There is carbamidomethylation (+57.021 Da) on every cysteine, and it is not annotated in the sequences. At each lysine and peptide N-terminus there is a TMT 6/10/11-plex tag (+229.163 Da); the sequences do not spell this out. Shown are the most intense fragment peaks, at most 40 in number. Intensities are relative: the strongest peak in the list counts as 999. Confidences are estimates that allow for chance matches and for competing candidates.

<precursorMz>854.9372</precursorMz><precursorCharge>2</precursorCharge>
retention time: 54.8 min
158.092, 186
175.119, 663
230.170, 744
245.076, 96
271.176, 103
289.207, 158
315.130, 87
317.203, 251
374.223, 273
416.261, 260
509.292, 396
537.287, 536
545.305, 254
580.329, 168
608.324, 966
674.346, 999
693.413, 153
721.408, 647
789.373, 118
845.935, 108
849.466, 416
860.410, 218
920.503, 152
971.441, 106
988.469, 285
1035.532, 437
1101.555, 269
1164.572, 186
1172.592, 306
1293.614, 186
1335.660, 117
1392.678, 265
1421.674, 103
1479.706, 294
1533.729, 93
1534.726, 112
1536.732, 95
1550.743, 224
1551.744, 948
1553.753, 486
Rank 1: SGYAIQADEEQLR
Match confidence: 99%
Not ruled out: none close
PTMs: only the fixed ones | Share of listed intensity explained: 82% | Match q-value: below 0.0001 | Neutral mass: 1707.860 Da | Residues whose order the peaks leave open: none
Explained peaks:
158.09	y(1)-NH3+
175.12	y(1)+
230.17	whole tag
245.08	internal DE
271.18	y(2)-NH3+
289.21	a(1)+
315.13	internal QAD
317.20	b(1)+
374.22	b(2)+
416.26	y(3)+
509.29	a(3)+
537.29	b(3)+
545.31	y(4)+
580.33	a(4)+
608.32	b(4)+
674.35	y(5)+
693.41	a(5)+
721.41	b(5)+
789.37	y(6)+
845.94	precursor-H2O++
849.47	b(6)+
860.41	y(7)+
920.50	b(7)+
971.44	y(8)-NH3+
988.47	y(8)+
1035.53	b(8)+
1101.56	y(9)+
1164.57	b(9)+
1172.59	y(10)+
1293.61	b(10)+
1335.66	y(11)+
1392.68	y(12)+
1421.67	b(11)+

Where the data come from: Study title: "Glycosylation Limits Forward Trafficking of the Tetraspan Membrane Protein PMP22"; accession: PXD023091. Origin (species): Homo sapiens. The sample: strain: HEK293; material: cell lysate; treatment: anti-myc co-immunoprecipitation (PMP22 bait); extract: anti-myc immunoprecipitate; method: TMT 6-plex, MudPIT LC-MS/MS. Protease for the digest: trypsin. Frag. method: HCD.